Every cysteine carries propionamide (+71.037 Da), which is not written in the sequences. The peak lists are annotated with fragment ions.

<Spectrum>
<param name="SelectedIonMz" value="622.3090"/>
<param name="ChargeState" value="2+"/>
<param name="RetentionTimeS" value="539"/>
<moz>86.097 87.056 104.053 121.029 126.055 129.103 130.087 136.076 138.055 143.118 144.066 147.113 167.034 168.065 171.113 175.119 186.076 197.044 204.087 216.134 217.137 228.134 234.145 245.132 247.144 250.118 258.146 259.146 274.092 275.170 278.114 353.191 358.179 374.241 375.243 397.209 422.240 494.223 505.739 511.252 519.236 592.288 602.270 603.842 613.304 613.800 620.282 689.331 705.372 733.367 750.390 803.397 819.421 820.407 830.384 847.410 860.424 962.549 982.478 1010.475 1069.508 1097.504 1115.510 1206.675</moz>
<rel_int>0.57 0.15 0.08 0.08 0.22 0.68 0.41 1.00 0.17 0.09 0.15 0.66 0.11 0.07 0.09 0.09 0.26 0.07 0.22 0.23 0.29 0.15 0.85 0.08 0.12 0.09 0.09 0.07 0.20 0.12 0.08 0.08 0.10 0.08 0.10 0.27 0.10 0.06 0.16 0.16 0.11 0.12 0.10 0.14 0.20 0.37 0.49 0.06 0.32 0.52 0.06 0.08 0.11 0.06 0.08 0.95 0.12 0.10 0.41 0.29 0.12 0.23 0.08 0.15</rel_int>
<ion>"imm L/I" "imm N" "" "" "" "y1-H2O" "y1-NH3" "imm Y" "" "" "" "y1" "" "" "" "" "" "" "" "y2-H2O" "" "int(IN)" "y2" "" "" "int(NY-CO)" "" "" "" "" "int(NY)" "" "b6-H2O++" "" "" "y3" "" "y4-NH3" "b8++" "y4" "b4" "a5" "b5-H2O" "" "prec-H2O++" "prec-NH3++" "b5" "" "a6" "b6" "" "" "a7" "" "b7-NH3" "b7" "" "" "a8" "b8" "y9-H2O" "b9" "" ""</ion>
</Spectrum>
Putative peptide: RSTCTINYSK
Match confidence: very high
Could also be: none in contention
Mods: only the fixed ones | Formula: C51H86N16O18S | Precursor error: +0.6 ppm | Matched intensity: 72% | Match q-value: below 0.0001 | Protein: Alpha-aminoadipic semialdehyde dehydrogenase (ALDH7A1, P49419) | Protein positions: 519-528 | Residues the ladder does not order: R1-C4

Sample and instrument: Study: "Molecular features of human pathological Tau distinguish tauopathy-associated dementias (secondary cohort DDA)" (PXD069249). Organism of origin: Homo sapiens. Conditions of this sample: material: brain tissue, Brodmann area 39; extract: sarkosyl-insoluble fraction; clinical group: Pick's disease. Protein cleavage by trypsin. For these measurements the instrument was Q Exactive HF and fragmentation was done by HCD.